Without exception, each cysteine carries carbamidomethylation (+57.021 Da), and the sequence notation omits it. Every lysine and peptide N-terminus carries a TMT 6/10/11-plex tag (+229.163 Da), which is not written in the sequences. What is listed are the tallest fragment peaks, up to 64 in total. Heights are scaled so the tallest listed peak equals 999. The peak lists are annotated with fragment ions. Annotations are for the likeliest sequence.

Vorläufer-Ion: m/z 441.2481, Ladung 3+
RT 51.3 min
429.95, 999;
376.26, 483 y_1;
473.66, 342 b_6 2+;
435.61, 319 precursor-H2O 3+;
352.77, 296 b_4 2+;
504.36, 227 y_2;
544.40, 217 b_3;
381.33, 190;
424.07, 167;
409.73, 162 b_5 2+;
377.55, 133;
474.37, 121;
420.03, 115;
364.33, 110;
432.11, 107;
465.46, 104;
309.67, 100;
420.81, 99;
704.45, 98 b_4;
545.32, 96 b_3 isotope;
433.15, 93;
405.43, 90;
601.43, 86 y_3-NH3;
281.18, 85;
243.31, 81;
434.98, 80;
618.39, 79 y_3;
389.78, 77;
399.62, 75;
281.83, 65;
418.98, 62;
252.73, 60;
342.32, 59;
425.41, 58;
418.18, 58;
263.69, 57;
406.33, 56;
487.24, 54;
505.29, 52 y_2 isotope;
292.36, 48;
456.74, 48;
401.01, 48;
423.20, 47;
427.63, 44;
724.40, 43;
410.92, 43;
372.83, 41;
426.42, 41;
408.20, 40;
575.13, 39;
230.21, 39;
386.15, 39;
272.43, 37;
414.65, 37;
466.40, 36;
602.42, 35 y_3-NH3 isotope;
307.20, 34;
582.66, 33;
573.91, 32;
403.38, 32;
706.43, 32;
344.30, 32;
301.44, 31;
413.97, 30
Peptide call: VSQCNQK
Certainty: tentative
Precursor neutral mass: 1320.722 Da

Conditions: The sample material stems from Homo sapiens. Protease for the digest: trypsin. Instrument = Orbitrap Fusion; fragmentation = CID. Fragment tolerance: 0.5 m/z.